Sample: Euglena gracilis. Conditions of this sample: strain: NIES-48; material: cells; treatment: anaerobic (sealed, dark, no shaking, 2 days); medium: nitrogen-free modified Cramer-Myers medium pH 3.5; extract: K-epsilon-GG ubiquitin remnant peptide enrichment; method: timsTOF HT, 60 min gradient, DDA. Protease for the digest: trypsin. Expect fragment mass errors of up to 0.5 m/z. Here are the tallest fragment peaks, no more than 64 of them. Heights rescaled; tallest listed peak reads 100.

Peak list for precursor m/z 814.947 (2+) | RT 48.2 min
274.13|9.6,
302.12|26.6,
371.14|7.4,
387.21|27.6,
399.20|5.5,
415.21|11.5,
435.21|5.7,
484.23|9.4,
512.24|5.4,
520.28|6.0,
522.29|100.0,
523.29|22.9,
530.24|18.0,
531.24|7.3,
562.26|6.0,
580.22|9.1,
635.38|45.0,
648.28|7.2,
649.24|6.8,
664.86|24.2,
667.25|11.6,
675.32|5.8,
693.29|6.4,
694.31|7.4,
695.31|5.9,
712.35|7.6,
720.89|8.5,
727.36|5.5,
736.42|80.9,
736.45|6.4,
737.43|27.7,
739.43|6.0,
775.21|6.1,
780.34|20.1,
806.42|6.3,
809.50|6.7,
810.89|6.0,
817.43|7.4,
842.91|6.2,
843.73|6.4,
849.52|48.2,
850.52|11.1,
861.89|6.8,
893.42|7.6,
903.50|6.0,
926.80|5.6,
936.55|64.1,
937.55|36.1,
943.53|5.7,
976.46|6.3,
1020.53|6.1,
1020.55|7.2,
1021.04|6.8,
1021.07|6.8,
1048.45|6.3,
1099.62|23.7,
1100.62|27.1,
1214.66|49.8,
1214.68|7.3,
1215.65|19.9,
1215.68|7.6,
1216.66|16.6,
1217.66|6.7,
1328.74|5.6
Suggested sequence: MGLIDYSITLPIHR
Probability: 0.99
Formula: C74H121N19O20S
Theoretical neutral mass: 1627.8756 Da
Share of listed intensity explained: 67%
Bonds covered: 9 of 13
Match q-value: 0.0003
Source protein: ATP synthase subunit beta, chloroplastic (atpB, P31476)
Neutral mass: 1627.879 Da
Assignments:
  274.13 a_3
  302.12 b_3
  387.21 a_4
  415.21 b_4
  512.24 b_5-H2O
  522.29 y_4
  523.29 y_4 M+1
  530.24 b_5
  531.24 b_5 M+1
  635.38 y_5
  664.86 y_11++
  675.32 b_6-H2O
  693.29 b_6
  720.89 y_12++
  736.42 y_6
  780.34 b_7
  849.52 y_7
  850.52 y_7 M+1
  893.42 b_8
  936.55 y_8
  937.55 y_8 M+1
  976.46 b_9-H2O
  1099.62 y_9
  1214.66 y_10